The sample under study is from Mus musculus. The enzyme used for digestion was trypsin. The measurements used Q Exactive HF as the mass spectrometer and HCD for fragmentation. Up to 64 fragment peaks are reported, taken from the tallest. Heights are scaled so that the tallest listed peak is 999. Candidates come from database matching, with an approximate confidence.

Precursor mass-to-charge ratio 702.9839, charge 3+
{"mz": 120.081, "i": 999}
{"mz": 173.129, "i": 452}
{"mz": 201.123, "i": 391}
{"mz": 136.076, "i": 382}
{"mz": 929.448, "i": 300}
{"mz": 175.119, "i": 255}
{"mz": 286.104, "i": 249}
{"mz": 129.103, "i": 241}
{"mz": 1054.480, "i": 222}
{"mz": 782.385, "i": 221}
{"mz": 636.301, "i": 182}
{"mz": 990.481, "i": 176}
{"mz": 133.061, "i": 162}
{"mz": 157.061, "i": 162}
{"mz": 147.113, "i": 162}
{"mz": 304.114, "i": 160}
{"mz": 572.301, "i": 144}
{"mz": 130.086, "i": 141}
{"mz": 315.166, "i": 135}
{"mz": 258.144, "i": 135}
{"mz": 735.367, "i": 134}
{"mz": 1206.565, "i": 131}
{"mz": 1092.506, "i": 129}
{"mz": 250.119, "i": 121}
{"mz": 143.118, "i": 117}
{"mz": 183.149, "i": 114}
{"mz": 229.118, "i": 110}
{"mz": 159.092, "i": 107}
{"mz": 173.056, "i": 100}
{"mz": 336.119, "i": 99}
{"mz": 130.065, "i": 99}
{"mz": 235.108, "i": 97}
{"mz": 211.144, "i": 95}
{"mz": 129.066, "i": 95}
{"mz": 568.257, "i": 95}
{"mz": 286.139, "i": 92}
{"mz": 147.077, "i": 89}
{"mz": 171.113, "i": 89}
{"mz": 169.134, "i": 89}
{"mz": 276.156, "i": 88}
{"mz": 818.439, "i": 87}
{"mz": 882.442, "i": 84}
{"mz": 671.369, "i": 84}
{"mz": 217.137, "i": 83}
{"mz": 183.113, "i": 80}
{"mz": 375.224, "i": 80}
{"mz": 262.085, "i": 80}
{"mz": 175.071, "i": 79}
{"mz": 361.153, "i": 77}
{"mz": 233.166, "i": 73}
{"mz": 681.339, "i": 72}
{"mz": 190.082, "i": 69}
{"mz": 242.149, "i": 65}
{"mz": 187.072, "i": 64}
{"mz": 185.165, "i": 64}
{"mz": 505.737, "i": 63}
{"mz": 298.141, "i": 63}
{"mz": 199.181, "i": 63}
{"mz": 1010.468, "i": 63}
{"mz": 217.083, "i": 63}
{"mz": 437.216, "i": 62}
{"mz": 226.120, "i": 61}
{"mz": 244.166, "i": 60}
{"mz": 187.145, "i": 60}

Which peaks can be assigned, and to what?
147.113 y_1 +K, 276.156 y_2 +E, 375.224 y_3 +V, 636.301 y_5 +NM(ox), 735.367 y_6 +V, 882.442 y_7 +F, 1054.480 y_9 +GD, 175.071 b_2 +SS, 304.114 b_3 +E, 129.103 y_1-H2O, 130.086 y_1-NH3, 258.144 y_2-H2O, 572.301 y_5-CH4SO, 671.369 y_6-CH4SO, 818.439 y_7-CH4SO, 157.061 b_2-H2O, 286.104 b_3-H2O, 147.077 a_2, 286.139 internal EVG, 336.119 internal GYD, 361.153 internal VNM(ox), 120.081 F immonium, 136.076 Y immonium

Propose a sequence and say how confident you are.
SSEVGYDAMLGDFVNM(ox)VEK - 0.99

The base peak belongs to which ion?
At m/z 120.081 the ion is F immonium, which denotes the immonium ion of phenylalanine.

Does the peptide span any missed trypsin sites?
Zero missed sites.

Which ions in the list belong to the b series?
b2 and b3.

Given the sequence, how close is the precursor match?
Error in ppm: +0.6 (calculated m/z 702.9835).